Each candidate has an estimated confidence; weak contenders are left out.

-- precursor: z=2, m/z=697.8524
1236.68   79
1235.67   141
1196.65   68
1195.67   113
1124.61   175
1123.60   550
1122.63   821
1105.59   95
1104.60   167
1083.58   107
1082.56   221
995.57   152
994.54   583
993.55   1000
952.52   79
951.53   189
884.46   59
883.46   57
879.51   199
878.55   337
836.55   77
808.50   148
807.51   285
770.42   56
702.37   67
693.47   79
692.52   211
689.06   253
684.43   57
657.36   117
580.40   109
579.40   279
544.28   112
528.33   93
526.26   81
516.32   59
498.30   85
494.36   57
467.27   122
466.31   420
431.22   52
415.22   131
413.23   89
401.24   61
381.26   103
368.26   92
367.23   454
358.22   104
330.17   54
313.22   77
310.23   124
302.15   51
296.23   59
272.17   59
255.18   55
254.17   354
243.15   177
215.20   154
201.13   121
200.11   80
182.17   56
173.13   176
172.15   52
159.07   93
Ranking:
* QAIMDDNLLAYK (prob. 90%)
Mods: none; Calculated monoisotopic mass: 1393.6912 Da; Backbone bonds with an ion: 7 of 11; Neutral mass: 1393.690 Da; Stretches of unproven order: Q1-A2, D6-L8, Y11-K12
Fragment matches:
1236.68   79 (unknown)
1235.67   141 (unknown)
1196.65   68 (y10 iso1)
1195.67   113 (y10)
1124.61   175 (unknown)
1123.60   550 (unknown)
1122.63   821 (unknown)
1105.59   95 (unknown)
1104.60   167 (unknown)
1083.58   107 (y9 iso1)
1082.56   221 (y9)
995.57   152 (unknown)
994.54   583 (unknown)
993.55   1000 (unknown)
952.52   79 (y8 iso1)
951.53   189 (y8)
884.46   59 (b8-17)
883.46   57 (b8-18)
879.51   199 (unknown)
878.55   337 (unknown)
836.55   77 (y7)
808.50   148 (unknown)
807.51   285 (unknown)
770.42   56 (b7-18)
702.37   67 (unknown)
693.47   79 (unknown)
692.52   211 (unknown)
689.06   253 (precursor-18^2)
684.43   57 (unknown)
657.36   117 (b6-17)
580.40   109 (unknown)
579.40   279 (unknown)
544.28   112 (unknown)
528.33   93 (unknown)
526.26   81 (unknown)
516.32   59 (unknown)
498.30   85 (unknown)
494.36   57 (y4)
467.27   122 (unknown)
466.31   420 (unknown)
431.22   52 (unknown)
415.22   131 (unknown)
413.23   89 (unknown)
401.24   61 (unknown)
381.26   103 (y3)
368.26   92 (unknown)
367.23   454 (unknown)
358.22   104 (unknown)
330.17   54 (unknown)
313.22   77 (b3)
310.23   124 (y2)
302.15   51 (unknown)
296.23   59 (b3-17)
272.17   59 (unknown)
255.18   55 (unknown)
254.17   354 (unknown)
243.15   177 (unknown)
215.20   154 (unknown)
201.13   121 (unknown)
200.11   80 (b2)
182.17   56 (b2-18)
173.13   176 (unknown)
172.15   52 (a2)
159.07   93 (unknown)

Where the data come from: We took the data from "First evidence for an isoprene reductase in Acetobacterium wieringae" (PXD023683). The sample: organism: enrichment culture (Acetobacterium wieringae and Comamonas sp.); material: cells; medium: H2/bicarbonate minimal medium; treatment: no isoprene; time: 10 days. The protease here was trypsin. Fragmentation: HCD; instrument: Orbitrap Fusion Lumos. Fragment tolerance: 0.5 m/z.